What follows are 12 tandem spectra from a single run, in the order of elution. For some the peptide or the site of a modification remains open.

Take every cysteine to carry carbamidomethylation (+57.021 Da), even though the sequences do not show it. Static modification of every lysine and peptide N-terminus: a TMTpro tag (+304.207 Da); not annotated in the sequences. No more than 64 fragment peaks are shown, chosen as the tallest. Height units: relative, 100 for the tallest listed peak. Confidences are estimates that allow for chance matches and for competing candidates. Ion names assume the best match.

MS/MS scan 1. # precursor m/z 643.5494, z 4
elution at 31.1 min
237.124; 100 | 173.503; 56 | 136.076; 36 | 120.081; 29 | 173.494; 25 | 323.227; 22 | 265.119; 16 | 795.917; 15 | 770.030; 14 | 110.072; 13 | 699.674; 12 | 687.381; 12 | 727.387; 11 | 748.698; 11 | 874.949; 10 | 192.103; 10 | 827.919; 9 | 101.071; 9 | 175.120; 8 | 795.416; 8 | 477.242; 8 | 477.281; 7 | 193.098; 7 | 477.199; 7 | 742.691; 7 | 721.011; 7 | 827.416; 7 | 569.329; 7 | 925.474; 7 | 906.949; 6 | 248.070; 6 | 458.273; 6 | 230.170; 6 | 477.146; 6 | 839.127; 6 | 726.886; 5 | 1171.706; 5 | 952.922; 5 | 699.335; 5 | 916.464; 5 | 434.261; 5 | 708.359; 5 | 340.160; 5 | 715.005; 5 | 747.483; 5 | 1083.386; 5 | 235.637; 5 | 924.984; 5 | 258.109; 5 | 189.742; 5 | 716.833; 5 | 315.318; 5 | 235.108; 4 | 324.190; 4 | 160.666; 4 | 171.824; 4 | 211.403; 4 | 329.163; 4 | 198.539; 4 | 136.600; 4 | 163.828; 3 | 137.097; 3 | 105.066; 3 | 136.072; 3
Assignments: -
Suggested sequence: no confident match

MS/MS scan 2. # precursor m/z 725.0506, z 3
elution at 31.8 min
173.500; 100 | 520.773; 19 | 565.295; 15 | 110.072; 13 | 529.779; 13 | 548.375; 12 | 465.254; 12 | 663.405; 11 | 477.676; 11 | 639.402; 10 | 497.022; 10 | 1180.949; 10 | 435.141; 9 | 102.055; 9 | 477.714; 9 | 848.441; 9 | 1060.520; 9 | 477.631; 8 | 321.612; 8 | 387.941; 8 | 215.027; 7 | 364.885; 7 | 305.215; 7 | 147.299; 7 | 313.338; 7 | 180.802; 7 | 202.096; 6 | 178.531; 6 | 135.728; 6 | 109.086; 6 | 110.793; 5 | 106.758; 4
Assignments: 639.402 y3, 465.254 b6++, 529.779 b7++, 565.295 b8++, 520.773 b7-H2O++, 102.055 imm(E), 110.072 imm(H), 305.215 tag ion
Suggested sequence: ESAVHTEAYQNTSK
Probability correct: 0.60

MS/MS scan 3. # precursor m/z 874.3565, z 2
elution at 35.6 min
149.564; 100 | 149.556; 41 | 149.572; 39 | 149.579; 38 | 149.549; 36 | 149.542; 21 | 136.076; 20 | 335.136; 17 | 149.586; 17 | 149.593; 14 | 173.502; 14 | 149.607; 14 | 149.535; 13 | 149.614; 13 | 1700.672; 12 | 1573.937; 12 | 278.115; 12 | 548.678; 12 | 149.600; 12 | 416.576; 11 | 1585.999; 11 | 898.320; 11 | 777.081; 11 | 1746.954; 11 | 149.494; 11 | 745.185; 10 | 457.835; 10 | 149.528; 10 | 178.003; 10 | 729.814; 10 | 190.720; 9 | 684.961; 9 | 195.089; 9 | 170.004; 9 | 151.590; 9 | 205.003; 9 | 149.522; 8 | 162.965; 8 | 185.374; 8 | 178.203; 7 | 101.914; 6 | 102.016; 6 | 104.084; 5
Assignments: -
Suggested sequence: not identified

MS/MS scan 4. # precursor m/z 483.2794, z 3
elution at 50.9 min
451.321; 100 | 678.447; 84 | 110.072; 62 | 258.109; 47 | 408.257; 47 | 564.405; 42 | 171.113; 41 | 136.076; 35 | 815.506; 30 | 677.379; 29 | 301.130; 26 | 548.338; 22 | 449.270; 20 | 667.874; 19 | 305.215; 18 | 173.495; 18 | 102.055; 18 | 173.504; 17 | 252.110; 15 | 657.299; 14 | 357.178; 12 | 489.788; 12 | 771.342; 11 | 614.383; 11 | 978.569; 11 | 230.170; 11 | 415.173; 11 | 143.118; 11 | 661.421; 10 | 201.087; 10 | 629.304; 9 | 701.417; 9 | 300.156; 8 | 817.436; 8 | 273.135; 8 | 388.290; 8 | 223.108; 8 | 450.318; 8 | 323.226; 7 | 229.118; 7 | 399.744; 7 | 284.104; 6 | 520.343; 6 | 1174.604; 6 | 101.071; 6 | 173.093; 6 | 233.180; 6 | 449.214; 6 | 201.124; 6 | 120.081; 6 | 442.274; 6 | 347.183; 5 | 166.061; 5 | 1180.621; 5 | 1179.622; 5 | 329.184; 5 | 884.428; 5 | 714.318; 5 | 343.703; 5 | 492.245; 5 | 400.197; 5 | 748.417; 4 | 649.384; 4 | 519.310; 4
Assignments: -
Suggested sequence: no reliable match

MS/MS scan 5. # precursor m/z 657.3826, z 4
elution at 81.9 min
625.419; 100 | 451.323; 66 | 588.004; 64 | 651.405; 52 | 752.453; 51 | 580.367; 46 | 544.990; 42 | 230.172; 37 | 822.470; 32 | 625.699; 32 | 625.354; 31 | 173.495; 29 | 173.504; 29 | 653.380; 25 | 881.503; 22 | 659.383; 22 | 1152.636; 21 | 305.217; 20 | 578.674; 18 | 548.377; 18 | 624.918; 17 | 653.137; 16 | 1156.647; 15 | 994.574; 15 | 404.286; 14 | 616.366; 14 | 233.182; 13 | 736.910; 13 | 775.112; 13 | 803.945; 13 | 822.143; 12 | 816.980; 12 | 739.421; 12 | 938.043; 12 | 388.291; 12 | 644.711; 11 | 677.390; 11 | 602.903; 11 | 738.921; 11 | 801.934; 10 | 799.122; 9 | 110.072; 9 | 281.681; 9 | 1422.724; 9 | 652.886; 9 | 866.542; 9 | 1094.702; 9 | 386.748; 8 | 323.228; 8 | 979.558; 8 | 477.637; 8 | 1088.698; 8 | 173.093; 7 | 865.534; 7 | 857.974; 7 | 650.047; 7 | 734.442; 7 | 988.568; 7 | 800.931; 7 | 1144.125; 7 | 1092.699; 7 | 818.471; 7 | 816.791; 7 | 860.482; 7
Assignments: -
Suggested sequence: no reliable match

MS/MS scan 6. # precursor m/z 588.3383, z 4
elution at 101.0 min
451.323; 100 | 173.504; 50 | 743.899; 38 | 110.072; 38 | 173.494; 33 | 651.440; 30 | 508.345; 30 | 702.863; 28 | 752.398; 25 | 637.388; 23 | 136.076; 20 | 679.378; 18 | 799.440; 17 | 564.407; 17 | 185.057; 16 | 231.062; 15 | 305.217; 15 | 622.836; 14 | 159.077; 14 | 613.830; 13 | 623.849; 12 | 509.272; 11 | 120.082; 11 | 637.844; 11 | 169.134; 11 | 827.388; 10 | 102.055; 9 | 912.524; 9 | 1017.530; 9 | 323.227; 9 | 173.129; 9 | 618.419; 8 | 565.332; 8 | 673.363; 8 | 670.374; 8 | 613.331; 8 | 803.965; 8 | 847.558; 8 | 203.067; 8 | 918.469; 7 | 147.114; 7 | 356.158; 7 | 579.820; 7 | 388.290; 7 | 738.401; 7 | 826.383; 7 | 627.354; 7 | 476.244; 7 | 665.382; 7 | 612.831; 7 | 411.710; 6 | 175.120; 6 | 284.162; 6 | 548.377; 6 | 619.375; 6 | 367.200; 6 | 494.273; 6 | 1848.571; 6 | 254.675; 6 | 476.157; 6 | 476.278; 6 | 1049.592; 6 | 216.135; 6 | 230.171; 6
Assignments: 451.323 y1, 564.407 y2, 651.440 y3, 847.558 y5, 702.863 b11++, 752.398 b12++, 284.162 int(PVS), 102.055 imm(E), 110.072 imm(H), 136.076 imm(Y), 305.217 tag ion
Suggested sequence: SAASGIPYHSEVPVSLK
Probability correct: 0.75
Not ruled out: VSHVSTGGGASLELLEGK at M+1 (0.15)
More than one sequence is compatible with the scan.

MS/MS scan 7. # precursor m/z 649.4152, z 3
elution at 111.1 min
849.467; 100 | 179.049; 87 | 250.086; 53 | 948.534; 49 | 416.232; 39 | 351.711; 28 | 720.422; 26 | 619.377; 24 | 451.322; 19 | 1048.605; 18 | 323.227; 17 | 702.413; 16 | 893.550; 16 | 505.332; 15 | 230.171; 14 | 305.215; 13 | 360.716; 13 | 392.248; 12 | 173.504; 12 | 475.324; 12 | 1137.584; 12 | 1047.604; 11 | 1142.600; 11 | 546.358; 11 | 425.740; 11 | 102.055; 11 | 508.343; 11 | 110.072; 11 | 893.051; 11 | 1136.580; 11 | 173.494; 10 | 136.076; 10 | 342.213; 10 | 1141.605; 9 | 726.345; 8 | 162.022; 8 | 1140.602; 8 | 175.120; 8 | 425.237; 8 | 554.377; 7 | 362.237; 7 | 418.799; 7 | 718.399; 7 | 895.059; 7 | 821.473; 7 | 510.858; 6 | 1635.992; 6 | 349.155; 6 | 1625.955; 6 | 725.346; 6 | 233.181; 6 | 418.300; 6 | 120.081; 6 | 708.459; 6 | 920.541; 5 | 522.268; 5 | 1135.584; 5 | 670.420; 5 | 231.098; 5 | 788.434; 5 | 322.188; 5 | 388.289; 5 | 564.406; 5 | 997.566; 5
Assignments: 451.322 y1, 508.343 y2, 708.459 y4, 997.566 y7, 418.799 b2++, 510.858 b4++, 554.377 b5++, 670.420 b7++, 305.215 tag ion
Suggested sequence: KVIASMTVGK
Probability correct: 0.85
PTMs: only the fixed ones | Order taken from the database: K1-V2

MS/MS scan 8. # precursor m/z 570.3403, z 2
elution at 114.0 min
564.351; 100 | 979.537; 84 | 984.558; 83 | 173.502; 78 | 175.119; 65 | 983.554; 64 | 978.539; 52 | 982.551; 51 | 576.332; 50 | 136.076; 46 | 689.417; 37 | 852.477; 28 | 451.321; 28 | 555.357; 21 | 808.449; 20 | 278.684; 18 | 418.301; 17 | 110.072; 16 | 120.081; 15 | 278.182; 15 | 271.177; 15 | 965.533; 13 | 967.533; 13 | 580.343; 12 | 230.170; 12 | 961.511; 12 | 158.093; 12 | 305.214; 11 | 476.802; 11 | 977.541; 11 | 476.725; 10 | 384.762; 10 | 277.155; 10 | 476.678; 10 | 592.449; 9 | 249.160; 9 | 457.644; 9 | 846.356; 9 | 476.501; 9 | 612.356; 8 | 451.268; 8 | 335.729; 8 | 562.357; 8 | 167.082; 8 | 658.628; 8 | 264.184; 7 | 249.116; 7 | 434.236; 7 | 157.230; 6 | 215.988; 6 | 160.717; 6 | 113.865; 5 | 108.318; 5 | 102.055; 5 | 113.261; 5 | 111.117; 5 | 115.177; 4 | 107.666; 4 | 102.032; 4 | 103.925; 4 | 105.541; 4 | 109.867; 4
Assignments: 175.119 y1, 451.268 y3, 564.351 y4, 576.332 b3, 689.417 b4, 852.477 b5, 158.093 y1-NH3, 271.177 y2-NH3, 434.236 y3-NH3, 136.076 imm(Y), 305.214 tag ion
Suggested sequence: GVDLYLR
Probability correct: 0.45

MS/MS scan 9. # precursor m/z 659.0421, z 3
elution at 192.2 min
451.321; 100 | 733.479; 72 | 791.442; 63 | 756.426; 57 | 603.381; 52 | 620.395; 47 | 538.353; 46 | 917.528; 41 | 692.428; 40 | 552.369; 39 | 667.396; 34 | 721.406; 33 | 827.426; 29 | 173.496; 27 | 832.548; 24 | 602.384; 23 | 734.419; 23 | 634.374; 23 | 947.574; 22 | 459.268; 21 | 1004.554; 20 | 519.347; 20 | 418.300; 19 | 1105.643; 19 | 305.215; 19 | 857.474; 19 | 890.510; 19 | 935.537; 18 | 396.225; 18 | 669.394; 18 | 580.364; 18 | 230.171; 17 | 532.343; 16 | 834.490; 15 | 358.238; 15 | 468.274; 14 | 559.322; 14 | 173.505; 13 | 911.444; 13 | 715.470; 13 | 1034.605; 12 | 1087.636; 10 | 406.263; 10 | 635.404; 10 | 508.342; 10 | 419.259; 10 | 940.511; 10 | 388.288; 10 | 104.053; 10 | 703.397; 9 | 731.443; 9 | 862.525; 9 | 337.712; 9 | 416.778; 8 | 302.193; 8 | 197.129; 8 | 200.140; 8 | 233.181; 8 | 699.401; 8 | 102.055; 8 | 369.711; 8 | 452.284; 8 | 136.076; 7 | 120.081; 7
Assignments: 451.321 y1, 538.353 y2, 669.394 y3, 756.426 y4, 857.474 y5, 419.259 b1, 532.343 b2, 603.381 b3, 734.419 b4, 791.442 b5, 890.510 b6, 1004.554 b7, 369.711 y4-H2O++, 104.053 imm(M), 305.215 tag ion
Suggested sequence: NLAMGVNLTSMSK at M+1
Probability correct: 0.90
PTMs: only the fixed ones | Order taken from the database: none
Looks chimeric with: TLTIVDTGIGM(ox)TK, charge 3, m/z 658.72; its peaks: 519.347 b2, 552.369 y2, 620.395 b3, 699.401 y3, 733.479 b4, 832.548 b5, 947.574 b6, 1105.643 b8

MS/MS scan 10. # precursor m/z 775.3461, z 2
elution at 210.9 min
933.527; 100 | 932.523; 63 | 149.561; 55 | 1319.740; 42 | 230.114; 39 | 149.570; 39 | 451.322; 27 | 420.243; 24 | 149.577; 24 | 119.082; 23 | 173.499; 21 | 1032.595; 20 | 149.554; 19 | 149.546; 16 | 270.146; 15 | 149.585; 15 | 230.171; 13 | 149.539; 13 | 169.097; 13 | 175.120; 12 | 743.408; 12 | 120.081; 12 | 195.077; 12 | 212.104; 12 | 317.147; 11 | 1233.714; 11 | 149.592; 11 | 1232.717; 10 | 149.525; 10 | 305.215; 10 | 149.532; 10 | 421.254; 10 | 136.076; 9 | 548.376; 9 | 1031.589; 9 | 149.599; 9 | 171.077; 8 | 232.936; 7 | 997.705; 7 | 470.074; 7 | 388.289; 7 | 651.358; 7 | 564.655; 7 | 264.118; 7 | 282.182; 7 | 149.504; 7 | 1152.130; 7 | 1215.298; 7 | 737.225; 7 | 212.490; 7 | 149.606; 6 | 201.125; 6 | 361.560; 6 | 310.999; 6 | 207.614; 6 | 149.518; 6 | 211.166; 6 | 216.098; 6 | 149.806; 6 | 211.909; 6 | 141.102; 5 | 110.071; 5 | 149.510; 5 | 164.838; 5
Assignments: -
Suggested sequence: unknown

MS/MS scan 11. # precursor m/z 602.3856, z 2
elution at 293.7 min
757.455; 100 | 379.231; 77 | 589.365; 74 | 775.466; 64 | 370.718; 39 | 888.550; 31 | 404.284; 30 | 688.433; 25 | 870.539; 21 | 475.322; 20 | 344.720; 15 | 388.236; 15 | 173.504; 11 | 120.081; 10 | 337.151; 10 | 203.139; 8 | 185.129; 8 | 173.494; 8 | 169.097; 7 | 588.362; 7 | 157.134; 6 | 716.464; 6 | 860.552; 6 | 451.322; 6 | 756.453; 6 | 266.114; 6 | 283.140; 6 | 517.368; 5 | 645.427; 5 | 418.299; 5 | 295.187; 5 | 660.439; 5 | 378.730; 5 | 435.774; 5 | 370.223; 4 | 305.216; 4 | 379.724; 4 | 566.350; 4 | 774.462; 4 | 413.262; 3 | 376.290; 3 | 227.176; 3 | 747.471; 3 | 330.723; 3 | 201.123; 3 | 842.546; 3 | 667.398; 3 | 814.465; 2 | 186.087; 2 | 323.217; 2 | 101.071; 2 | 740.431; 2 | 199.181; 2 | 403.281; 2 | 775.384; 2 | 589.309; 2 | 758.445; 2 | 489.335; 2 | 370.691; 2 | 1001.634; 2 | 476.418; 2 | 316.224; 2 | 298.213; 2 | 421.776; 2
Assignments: -
Suggested sequence: unassigned

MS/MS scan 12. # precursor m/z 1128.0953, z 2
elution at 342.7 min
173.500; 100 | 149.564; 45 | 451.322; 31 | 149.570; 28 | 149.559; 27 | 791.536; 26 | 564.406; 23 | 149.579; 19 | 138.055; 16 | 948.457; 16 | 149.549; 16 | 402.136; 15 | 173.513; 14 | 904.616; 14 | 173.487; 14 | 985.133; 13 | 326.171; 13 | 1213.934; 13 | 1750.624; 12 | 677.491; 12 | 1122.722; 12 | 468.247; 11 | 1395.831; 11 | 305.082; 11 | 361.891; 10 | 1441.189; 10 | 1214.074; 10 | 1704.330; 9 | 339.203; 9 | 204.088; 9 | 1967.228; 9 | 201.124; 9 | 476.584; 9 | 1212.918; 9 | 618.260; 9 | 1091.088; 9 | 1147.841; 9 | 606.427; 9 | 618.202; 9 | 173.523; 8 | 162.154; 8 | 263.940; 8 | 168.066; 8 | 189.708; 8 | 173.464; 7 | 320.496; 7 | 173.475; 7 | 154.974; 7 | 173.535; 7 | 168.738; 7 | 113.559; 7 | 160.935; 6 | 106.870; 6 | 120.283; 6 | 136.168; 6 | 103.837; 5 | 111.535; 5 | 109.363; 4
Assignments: 451.322 y1, 564.406 y2, 791.536 y4, 948.457 b5
Suggested sequence: RNDEECEVQLNIK
Probability correct: 0.50

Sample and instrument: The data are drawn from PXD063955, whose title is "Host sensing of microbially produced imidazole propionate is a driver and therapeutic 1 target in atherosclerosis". Organism of origin: Mus musculus. Digestion protease: trypsin. Instrument = Orbitrap Fusion; fragmentation = HCD.